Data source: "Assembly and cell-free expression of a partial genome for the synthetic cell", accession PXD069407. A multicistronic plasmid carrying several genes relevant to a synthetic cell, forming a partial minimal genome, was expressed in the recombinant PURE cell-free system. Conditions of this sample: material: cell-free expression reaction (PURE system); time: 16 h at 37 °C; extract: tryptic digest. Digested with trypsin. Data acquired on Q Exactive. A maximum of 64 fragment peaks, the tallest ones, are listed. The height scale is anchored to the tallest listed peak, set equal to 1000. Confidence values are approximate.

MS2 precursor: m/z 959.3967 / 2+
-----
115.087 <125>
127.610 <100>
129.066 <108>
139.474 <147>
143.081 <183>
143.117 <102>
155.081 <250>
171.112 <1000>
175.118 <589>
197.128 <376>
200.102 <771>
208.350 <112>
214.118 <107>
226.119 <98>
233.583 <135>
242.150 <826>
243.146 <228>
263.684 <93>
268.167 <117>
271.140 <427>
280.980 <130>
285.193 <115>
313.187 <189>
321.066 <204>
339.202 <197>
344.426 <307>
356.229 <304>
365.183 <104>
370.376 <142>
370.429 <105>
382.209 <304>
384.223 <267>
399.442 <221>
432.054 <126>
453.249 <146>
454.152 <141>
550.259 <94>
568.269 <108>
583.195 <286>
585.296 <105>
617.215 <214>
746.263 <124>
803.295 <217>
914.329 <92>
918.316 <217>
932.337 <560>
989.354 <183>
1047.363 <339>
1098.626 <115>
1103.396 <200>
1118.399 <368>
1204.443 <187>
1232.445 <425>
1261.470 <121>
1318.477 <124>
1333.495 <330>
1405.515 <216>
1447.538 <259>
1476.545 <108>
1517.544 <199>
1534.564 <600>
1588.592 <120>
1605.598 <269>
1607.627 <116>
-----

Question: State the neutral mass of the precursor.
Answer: 1916.779 Da, obtained as 2 × (m/z − 1.00728).

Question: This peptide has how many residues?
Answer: A total of 15 residues.

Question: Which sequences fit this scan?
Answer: IGAAASNTNADWYC[Glutathione]R
Conf.: 0.90
Next best: nothing close

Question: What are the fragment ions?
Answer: 115.087 internal-AA-CO; 129.066 internal-GA; 143.081 internal-AA; 143.117 a_2; 171.112 b_2; 175.118 y_1; 200.102 internal-GAA; 214.118 internal-AAA; 242.150 b_3; 271.140 internal-GAAA; 285.193 a_4; 313.187 b_4; 356.229 a_5; 384.223 b_5; 453.249 b_6-H2O; 568.269 b_7-NH3; 583.195 y_2; 585.296 b_7; 746.263 y_3; 803.295 y_11 2+; 914.329 y_4-H2O; 932.337 y_4; 1047.363 y_5; 1118.399 y_6; 1232.445 y_7; 1333.495 y_8; 1447.538 y_9; 1517.544 y_10-NH3; 1534.564 y_10; 1588.592 y_11-NH3; 1605.598 y_11

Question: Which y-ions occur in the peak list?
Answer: y1, y2, y3, y4, y5, y6, y7, y8, y9, y10 and y11.

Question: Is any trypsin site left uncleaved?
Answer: No, none.

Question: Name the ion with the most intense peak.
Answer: Ion: b_2. m/z: 171.112. Corresponds to the first 2 residues (IG), charge 1+.